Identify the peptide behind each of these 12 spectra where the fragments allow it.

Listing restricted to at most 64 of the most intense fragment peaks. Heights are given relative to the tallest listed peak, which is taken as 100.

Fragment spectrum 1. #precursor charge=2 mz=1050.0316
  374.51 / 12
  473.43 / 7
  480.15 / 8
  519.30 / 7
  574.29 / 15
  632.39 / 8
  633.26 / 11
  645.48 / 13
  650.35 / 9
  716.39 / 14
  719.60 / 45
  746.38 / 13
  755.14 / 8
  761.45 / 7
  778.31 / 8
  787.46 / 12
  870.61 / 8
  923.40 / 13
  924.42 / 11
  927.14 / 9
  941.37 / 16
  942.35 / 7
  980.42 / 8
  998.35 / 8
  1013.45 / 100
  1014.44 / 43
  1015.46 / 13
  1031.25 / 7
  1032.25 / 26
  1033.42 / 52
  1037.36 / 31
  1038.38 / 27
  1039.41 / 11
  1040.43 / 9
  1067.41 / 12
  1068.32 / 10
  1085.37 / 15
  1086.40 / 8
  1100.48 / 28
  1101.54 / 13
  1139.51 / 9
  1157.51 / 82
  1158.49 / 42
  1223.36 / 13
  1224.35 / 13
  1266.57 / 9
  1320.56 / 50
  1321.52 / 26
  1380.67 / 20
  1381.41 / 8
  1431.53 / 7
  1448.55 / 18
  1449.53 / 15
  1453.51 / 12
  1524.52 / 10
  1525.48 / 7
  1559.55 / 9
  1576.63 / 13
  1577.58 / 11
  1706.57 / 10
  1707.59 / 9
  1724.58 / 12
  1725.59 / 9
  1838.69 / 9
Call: SASLYQQYGSPEAAATVLNK with an M+1 precursor, firm, 99%
Annotation:
mz,ion
574.29,y5
632.39,b6-H2O
633.26,b6-NH3
645.48,y6
650.35,b6
716.39,y7
778.31,b7
787.46,y8
870.61,y16²⁺
923.40,b8-H2O
927.14,y17²⁺
941.37,b8
942.35,b8 M+1
980.42,b9-H2O
998.35,b9
1013.45,y10
1014.44,y10 M+1
1067.41,b10-H2O
1085.37,b10
1086.40,b10 M+1
1100.48,y11
1101.54,y11 M+1
1139.51,y12-H2O
1157.51,y12
1158.49,y12 M+1
1320.56,y13
1321.52,y13 M+1
1431.53,y14-NH3
1448.55,y14
1449.53,y14 M+1
1453.51,b14
1524.52,b15
1525.48,b15 M+1
1576.63,y15
1577.58,y15 M+1
1724.58,b17
1725.59,b17 M+1

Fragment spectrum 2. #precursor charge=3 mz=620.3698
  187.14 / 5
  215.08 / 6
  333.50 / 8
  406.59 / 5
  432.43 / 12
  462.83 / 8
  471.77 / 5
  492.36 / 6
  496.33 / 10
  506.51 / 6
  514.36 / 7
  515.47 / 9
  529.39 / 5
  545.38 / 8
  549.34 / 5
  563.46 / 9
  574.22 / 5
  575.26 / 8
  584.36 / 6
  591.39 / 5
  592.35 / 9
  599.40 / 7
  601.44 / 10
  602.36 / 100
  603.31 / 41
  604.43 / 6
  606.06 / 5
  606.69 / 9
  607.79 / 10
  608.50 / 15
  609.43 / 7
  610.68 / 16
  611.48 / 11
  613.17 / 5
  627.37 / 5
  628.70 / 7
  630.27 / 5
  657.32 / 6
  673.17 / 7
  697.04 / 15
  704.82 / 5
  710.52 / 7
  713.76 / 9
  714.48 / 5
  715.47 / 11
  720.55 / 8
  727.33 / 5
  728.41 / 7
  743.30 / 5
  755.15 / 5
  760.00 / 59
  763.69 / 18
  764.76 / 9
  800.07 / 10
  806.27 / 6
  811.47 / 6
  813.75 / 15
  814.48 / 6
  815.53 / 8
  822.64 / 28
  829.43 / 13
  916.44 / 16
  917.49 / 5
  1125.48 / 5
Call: TLVTVLTTLSNIGIVDAK with an M+1 precursor, firm, 99%
Annotation:
mz,ion
187.14,a2
215.08,b2
432.43,y4
462.83,b9-H2O²⁺
471.77,b9²⁺
496.33,b5-H2O
514.36,b5
515.47,y10²⁺ or b10²⁺
545.38,y5
563.46,b11-H2O²⁺
584.36,y6-H2O
602.36,y6
603.31,y6 M+1
627.37,b6
673.17,y13²⁺
710.52,b7-H2O
715.47,y7
728.41,b7
763.69,b15²⁺
822.64,y16²⁺
829.43,y8 or b8
916.44,y9
917.49,y9 M+1

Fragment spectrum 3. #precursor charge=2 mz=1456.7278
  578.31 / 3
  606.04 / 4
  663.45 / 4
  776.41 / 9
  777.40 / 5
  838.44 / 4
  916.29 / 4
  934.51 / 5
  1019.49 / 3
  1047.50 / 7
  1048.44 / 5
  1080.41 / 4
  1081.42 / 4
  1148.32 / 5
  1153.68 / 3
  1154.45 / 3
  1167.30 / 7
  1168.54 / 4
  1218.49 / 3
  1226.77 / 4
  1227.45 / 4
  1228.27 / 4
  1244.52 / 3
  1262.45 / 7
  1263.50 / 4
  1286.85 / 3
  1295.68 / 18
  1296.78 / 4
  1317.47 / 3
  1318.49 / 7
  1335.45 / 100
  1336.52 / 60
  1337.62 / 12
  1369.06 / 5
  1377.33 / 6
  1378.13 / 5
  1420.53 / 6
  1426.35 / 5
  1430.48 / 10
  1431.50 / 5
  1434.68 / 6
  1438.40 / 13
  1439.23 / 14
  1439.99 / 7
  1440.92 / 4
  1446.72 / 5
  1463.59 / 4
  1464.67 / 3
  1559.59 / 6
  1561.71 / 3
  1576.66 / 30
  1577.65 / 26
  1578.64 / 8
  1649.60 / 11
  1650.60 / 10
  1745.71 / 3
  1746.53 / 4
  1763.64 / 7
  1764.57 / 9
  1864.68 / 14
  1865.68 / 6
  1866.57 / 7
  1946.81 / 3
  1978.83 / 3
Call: SAYHFGITGLTNWKPASNQMGQFLSR with an M+1 precursor, good, 95%
Annotation:
mz,ion
606.04,b5
916.29,b9-H2O
1019.49,a10
1080.41,y9
1148.32,b11
1167.30,y10
1244.52,b12-H2O
1262.45,b12
1263.50,b12 M+1
1295.68,y23²⁺
1317.47,y12-H2O
1318.49,y12-NH3
1335.45,y12
1336.52,y12 M+1
1420.53,a13
1430.48,b13-H2O
1463.59,y13
1464.67,y13 M+1
1559.59,b14-NH3
1576.66,b14
1577.65,b14 M+1
1649.60,y14
1650.60,y14 M+1
1745.71,y15-H2O
1763.64,y15
1764.57,y15 M+1
1864.68,y16
1865.68,y16 M+1

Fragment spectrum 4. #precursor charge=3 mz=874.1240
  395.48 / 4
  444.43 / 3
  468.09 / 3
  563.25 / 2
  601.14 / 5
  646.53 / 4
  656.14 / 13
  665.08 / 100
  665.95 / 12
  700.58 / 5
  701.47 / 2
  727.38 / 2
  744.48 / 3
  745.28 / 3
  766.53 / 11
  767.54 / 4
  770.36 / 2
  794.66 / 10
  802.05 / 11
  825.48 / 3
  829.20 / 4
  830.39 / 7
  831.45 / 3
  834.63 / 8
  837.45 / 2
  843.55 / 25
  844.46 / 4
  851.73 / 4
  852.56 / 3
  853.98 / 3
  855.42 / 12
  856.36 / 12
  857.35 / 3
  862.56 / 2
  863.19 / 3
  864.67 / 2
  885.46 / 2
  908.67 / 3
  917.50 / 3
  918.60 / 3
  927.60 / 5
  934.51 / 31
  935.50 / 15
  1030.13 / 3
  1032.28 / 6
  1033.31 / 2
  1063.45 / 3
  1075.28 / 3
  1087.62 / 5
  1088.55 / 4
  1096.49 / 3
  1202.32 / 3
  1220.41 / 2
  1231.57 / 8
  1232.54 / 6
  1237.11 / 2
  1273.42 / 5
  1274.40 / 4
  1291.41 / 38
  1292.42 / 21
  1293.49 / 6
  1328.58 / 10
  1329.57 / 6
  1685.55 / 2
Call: SETKDKDIDTSAPPAEPAPPKPTVK with an M+1 precursor, firm, 99%
Annotation:
mz,ion
656.14,y13-H2O²⁺ or y13-NH3²⁺
665.08,y13²⁺
766.53,y7
767.54,y7 M+1
794.66,y16²⁺
802.05,y23³⁺
837.45,y8
843.55,b16²⁺
851.73,y17²⁺
927.60,b18²⁺
934.51,y9
935.50,y9 M+1
1030.13,y20²⁺
1032.28,b9
1033.31,b9 M+1
1063.45,y10
1087.62,y21²⁺
1220.41,b11
1231.57,y12
1232.54,y12 M+1
1237.11,b24²⁺
1273.42,b12-H2O
1274.40,b12-H2O M+1
1291.41,b12
1292.42,b12 M+1
1328.58,y13
1329.57,y13 M+1
1685.55,b16

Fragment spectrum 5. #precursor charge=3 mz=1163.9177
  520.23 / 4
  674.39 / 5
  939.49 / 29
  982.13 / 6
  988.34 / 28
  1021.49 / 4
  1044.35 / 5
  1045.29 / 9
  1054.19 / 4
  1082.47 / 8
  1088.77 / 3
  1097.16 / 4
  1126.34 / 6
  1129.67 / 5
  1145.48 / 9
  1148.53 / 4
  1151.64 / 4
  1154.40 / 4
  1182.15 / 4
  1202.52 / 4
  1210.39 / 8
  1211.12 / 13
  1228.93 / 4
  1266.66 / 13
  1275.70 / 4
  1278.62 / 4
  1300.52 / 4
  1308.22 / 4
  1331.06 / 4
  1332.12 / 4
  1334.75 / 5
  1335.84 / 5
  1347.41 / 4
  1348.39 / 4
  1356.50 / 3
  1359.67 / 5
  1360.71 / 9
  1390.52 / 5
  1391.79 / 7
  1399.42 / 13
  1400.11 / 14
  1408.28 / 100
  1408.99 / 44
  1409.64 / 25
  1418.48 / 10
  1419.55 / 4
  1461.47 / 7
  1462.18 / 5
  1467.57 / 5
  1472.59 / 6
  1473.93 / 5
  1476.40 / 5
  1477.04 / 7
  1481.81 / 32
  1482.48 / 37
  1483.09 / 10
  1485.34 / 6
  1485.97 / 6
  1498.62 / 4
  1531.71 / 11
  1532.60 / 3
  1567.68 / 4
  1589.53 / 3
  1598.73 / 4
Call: INEAVFPGLQGGPHNNAIAGIATAMHQASTPEFK with an M+1 precursor, speculative, 35%; or IN[+0.9840]EAVFPGLQGGPHNNAIAGIATAMHQASTPEFK, speculative, 30%; or INEAVFPGLQGGPHN[+0.9840]NAIAGIATAMHQASTPEFK, speculative, 10%; or INEAVFPGLQGGPHNNAIAGIATAMHQ[+0.9840]ASTPEFK, speculative, 5%; or something else, speculative, 20%
A deamidated peptide is hard to tell from a heavier isotope of the unmodified one.
Annotation, taking the likeliest candidate:
mz,ion
520.23,y4
939.49,y28³⁺
988.34,y29³⁺
1044.35,y9
1182.15,y23²⁺
1331.06,y26²⁺
1359.67,y27²⁺
1408.28,y28²⁺
1418.48,y13
1419.55,y13 M+1
1481.81,y29²⁺
1485.34,b30²⁺
1531.71,y14 or b15

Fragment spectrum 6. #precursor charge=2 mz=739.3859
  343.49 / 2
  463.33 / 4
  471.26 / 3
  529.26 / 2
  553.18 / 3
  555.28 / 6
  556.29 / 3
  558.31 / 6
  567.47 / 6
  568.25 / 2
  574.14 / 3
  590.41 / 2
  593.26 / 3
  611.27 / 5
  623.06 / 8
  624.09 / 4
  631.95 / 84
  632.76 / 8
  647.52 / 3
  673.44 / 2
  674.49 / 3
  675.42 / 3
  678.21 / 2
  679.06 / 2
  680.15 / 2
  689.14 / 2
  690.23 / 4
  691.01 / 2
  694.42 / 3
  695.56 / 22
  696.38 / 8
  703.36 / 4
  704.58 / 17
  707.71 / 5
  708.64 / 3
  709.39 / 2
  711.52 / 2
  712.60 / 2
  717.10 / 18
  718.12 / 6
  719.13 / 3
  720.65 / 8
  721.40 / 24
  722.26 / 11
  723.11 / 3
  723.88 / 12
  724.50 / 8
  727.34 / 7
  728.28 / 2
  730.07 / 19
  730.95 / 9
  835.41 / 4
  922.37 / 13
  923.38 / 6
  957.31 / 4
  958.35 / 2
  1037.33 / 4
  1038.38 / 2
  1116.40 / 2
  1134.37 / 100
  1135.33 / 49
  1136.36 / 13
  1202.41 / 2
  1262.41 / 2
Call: TIKPDSTGSSVQTR with an M+1 precursor, fair, 80%; or something else, speculative, 20%
Annotation:
mz,ion
555.28,b5
590.41,y5
631.95,y12²⁺
730.07,prec-H2O²⁺
835.41,y8
922.37,y9
923.38,y9 M+1
957.31,b10-NH3
958.35,b10-NH3 M+1
1037.33,y10
1038.38,y10 M+1
1116.40,y11-H2O
1134.37,y11
1135.33,y11 M+1

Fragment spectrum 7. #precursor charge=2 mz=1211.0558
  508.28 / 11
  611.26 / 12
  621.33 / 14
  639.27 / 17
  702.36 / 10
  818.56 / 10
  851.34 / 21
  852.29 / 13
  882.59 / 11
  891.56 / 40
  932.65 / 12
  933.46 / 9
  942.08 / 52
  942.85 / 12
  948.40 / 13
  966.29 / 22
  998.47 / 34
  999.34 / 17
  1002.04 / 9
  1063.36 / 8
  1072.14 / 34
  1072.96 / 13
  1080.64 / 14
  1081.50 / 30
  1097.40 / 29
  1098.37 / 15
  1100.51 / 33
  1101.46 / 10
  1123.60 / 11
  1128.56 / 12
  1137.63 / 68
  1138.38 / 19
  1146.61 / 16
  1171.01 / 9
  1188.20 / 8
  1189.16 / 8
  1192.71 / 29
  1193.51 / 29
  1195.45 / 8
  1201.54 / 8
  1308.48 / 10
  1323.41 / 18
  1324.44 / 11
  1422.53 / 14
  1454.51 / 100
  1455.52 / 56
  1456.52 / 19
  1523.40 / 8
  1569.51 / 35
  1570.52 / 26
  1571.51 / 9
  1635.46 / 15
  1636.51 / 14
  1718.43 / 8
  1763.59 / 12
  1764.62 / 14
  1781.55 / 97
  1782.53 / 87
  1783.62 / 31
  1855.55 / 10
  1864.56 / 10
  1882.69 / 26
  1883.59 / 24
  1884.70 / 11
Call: GYGFITPDDGGKDVFC[+45.9877]HFSAIK with an M+1 precursor, firm, 99%
Annotation:
mz,ion
611.26,a6
621.33,b6-H2O
639.27,b6
702.36,y6
851.34,y7 or b8
891.56,y16²⁺
942.08,y17²⁺
948.40,b9-H2O
966.29,b9
998.47,y8 or y18²⁺
1002.04,b18²⁺
1072.14,y19²⁺
1097.40,y9
1098.37,y9 M+1
1100.51,y20²⁺
1137.63,b21²⁺
1195.45,y10-NH3
1201.54,prec-H2O²⁺
1323.41,b13
1324.44,b13 M+1
1422.53,b14
1454.51,y13
1455.52,y13 M+1
1569.51,y14
1570.52,y14 M+1
1718.43,b16
1763.59,y16-H2O
1764.62,y16-H2O M+1
1781.55,y16
1782.53,y16 M+1
1855.55,b17
1882.69,y17
1883.59,y17 M+1

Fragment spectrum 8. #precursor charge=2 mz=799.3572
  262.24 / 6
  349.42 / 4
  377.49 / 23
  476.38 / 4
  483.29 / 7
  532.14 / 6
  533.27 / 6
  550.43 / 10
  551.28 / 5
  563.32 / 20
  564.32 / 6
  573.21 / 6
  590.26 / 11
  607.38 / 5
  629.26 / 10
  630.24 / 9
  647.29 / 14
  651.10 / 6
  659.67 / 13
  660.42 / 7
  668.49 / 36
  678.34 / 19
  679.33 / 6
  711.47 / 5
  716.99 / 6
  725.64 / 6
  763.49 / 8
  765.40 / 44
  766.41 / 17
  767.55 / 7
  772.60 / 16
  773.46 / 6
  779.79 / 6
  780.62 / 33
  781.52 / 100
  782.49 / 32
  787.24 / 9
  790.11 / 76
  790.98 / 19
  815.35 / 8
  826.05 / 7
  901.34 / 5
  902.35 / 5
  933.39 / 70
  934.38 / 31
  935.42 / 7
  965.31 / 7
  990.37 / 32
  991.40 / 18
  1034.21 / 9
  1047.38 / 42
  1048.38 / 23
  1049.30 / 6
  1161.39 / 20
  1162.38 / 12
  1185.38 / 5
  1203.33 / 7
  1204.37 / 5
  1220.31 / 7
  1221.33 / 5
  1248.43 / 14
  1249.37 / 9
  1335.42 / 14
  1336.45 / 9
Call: FNSSNGGPASDSVTEK with an M+1 precursor, good, 90%; or FNSSN[+0.9840]GGPASDSVTEK, speculative, 5%
A deamidated peptide is hard to tell from a heavier isotope of the unmodified one.
Annotation, taking the likeliest candidate:
mz,ion
262.24,b2
476.38,y4
532.14,b5-H2O
550.43,b5
551.28,b5 M+1
563.32,y5
564.32,y5 M+1
590.26,b6-NH3
607.38,b6
647.29,b7-NH3
668.49,y14²⁺
678.34,y6
679.33,y6 M+1
765.40,y7
766.41,y7 M+1
790.11,prec-H2O²⁺
815.35,b9-NH3
901.34,b10-H2O
933.39,y9
934.38,y9 M+1
990.37,y10
991.40,y10 M+1
1034.21,b11
1047.38,y11
1048.38,y11 M+1
1161.39,y12
1162.38,y12 M+1
1203.33,b13-NH3
1204.37,b13-NH3 M+1
1220.31,b13
1221.33,b13 M+1
1248.43,y13
1249.37,y13 M+1
1335.42,y14
1336.45,y14 M+1

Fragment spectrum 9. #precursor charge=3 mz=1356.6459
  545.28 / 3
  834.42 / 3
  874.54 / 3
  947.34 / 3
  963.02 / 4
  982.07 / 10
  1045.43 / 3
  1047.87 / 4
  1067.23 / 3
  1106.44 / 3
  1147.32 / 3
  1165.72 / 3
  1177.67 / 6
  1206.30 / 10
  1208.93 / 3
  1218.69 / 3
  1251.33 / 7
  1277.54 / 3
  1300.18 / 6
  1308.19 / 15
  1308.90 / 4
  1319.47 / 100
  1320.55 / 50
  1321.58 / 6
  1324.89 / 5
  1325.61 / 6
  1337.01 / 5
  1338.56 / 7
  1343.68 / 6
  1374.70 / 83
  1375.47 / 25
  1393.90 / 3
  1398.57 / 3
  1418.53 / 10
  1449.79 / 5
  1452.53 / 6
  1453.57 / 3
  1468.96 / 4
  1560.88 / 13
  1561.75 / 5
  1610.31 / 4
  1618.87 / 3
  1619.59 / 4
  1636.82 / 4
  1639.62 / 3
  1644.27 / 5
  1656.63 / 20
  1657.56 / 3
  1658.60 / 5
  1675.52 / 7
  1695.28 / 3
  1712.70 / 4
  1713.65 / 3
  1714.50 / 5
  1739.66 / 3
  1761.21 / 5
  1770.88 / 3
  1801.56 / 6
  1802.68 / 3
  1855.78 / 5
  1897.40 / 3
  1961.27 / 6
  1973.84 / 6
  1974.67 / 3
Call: TLAAISSSTDPSSYAGFGPYMPGYNIVPYNNLEALEEK with an M+1 precursor, good, 90%
Annotation:
mz,ion
947.34,b10
982.07,y17²⁺
1177.67,y20²⁺
1206.30,y21²⁺
1308.19,y23²⁺
1319.47,y11
1320.55,y11 M+1
1324.89,b26²⁺
1343.68,y24²⁺
1374.70,b27²⁺
1418.53,y12
1452.53,b15
1453.57,b15 M+1
1560.88,y28²⁺
1656.63,b17
1657.56,b17 M+1
1739.66,b33²⁺
1855.78,y34²⁺
1973.84,b20
1974.67,b20 M+1

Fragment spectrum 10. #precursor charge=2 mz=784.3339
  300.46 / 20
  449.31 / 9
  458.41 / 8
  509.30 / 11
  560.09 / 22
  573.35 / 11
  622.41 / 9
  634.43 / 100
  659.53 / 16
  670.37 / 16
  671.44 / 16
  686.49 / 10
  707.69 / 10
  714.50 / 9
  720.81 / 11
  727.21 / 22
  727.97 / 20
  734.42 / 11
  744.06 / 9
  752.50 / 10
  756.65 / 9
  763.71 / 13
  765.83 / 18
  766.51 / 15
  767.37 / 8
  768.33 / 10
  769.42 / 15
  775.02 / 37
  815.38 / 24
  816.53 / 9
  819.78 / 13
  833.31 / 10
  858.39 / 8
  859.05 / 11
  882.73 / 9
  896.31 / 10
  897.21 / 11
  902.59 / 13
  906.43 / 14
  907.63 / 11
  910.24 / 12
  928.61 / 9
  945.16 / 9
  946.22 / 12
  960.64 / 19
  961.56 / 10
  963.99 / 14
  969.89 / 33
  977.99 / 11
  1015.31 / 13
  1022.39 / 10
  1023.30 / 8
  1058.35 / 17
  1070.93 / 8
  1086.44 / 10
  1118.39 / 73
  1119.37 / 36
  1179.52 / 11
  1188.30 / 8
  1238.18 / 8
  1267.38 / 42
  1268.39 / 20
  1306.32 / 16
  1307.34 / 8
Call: IWC[+45.9877]PDHFIC[+45.9877]VNK with an M+1 precursor, firm, 99%
Annotation:
mz,ion
509.30,y4
622.41,y5
634.43,y10²⁺
727.21,y11²⁺
769.42,y6
775.02,prec-H2O²⁺
906.43,y7
945.16,b7
1058.35,b8
1118.39,y9
1119.37,y9 M+1
1267.38,y10
1268.39,y10 M+1
1306.32,b10
1307.34,b10 M+1

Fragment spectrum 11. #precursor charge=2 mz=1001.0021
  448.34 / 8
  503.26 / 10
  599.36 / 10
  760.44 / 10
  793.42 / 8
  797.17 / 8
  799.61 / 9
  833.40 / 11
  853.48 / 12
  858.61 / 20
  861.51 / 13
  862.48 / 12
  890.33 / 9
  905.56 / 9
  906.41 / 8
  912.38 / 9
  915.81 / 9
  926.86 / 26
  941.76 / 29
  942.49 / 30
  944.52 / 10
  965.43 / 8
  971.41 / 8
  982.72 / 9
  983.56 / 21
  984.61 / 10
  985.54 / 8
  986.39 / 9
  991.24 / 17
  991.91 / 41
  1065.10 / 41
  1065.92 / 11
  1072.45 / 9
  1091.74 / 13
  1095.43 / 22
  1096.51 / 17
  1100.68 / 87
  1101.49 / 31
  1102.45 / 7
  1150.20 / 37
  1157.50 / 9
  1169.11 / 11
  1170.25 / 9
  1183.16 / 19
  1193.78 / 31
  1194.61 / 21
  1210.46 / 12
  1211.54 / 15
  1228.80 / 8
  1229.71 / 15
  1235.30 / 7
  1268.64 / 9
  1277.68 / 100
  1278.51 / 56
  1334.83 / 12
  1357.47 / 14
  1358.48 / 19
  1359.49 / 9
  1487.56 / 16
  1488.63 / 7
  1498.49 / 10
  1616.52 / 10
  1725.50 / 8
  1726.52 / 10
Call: IGDVEEFDSFTSAVIDKK with an M+1 precursor, fair, 80%; or something else, speculative, 20%
Annotation:
mz,ion
503.26,y4
760.44,y7
861.51,y8
991.24,prec-H2O²⁺
1095.43,y10
1096.51,y10 M+1
1210.46,y11
1357.47,y12
1725.50,b16
1726.52,b16 M+1

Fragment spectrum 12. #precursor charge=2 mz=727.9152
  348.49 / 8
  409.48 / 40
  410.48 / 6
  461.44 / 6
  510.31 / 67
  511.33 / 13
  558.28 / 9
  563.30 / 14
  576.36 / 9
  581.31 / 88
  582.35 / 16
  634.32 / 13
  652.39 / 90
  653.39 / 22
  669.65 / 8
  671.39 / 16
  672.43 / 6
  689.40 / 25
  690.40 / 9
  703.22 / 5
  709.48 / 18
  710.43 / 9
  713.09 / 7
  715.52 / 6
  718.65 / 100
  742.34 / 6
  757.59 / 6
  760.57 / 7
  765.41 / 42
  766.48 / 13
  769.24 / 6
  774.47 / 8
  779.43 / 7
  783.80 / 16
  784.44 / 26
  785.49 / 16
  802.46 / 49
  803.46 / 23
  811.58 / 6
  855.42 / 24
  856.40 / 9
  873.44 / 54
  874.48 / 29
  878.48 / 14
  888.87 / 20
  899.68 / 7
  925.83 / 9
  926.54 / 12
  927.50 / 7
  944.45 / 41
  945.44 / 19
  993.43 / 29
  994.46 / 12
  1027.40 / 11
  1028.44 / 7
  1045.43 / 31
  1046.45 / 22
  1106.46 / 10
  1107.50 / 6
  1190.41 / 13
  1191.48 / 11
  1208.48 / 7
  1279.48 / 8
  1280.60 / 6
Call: SFLLDLLAATYAR with an M+1 precursor, good, 90%
Annotation:
mz,ion
409.48,y3
410.48,y3 M+1
461.44,b4
510.31,y4
511.33,y4 M+1
558.28,b5-H2O
563.30,y5-H2O
576.36,b5
581.31,y5
582.35,y5 M+1
634.32,y6-H2O
652.39,y6
653.39,y6 M+1
671.39,b6-H2O
672.43,b6-H2O M+1
689.40,b6
690.40,b6 M+1
718.65,prec-H2O²⁺
765.41,y7
766.48,y7 M+1
774.47,a7
784.44,b7-H2O
785.49,b7-H2O M+1
802.46,b7
803.46,b7 M+1
855.42,b8-H2O
856.40,b8-H2O M+1
873.44,b8
874.48,b8 M+1
878.48,y8
926.54,b9-H2O
927.50,b9-H2O M+1
944.45,b9
945.44,b9 M+1
993.43,y9
994.46,y9 M+1
1045.43,b10
1046.45,b10 M+1
1106.46,y10
1107.50,y10 M+1
1208.48,b11

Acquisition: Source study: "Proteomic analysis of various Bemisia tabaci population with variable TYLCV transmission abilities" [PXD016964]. The sample is from Bemisia tabaci. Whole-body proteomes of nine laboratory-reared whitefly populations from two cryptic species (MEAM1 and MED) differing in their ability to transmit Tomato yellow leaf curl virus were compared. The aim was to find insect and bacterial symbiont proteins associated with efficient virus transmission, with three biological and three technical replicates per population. Experimental condition: material: whole adult insects; medium: cotton seedlings. Digest: trypsin. Tandem mass spectra were obtained on LTQ Orbitrap Velos. Fragment m/z values are accurate only to about 0.5.